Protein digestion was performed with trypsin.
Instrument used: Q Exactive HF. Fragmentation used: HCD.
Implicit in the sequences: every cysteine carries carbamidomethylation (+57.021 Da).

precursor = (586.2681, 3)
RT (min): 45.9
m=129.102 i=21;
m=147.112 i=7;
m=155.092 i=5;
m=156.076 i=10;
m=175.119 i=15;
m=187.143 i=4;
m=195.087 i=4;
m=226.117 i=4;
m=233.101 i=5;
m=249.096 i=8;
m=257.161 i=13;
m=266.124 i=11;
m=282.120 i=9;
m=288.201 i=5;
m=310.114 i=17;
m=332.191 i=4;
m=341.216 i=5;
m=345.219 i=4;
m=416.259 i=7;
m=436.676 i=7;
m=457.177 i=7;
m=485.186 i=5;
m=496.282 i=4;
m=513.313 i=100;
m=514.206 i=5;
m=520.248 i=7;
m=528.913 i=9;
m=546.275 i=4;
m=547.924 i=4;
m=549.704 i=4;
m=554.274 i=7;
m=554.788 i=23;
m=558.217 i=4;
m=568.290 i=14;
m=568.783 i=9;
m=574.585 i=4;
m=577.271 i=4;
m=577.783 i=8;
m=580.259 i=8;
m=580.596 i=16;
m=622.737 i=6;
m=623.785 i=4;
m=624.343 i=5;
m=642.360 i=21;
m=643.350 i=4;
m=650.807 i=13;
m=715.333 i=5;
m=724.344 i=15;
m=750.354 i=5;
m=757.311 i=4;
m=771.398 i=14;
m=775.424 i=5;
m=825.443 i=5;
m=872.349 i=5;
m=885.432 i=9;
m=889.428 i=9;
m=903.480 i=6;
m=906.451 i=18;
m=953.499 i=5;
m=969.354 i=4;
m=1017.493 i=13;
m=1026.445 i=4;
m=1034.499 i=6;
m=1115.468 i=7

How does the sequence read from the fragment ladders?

Precursor m/z 586.2681, charge 3+, neutral mass 1755.782 Da.

Start at 19.018 (water plus a proton) and follow the y series from the C-terminus:
y1 175.119: +156.101 = R
y2 288.201: +113.082 = L/I
y3 416.259: +128.058 = Q
y4 513.313: +97.054 = P
y5 642.360: +129.047 = E
y6 771.398: +129.038 = E
y7 885.432: +114.034 = N
Delta mass, final y ion to intact peptide (MH+): 871.36 = unidentified residues

In the b series, reading runs from the N-terminus and begins at a proton (1.007):
b(n) 310.114: +309.107 = unidentified residues
b(n) 457.177: +147.063 = F
b(n) 514.206: +57.029 = G
b(n) 872.349: +358.143 = unidentified residues

Together the steps give [309.107 Da]FG[358.143 Da]NEEPQLR, with each open stretch written as its mass. I and L are not distinguished.

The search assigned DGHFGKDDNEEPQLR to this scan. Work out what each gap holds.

309.107 = DGH (calculated 309.107)
358.143 = KDD (calculated 358.149)
Whole peptide: calculated 1755.781 Da, measured 1755.782.

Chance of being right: 0.99
What each peak is: 175.119 [y1], 288.201 [y2], 416.259 [y3], 513.313 [y4], 257.161 [y4++], 642.360 [y5], 771.398 [y6], 885.432 [y7], 650.807 [y11++], 724.344 [y12++], 528.913 [y13+++], 547.924 [y14+++], 310.114 [b3], 457.177 [b4], 514.206 [b5], 872.349 [b8], 436.676 [b8++], 558.217 [b10++], 622.737 [b11++], 496.282 [y4-NH3], 624.343 [y5-H2O], 715.333 [y12-H2O++], 969.354 [b9-NH3], 485.186 [b9-NH3++], 549.704 [b10-NH3++], 282.120 [a3], 580.259 [p-H2O+++], 580.596 [p-NH3+++], 195.087 [internal-GH], 226.117 [internal-PQ]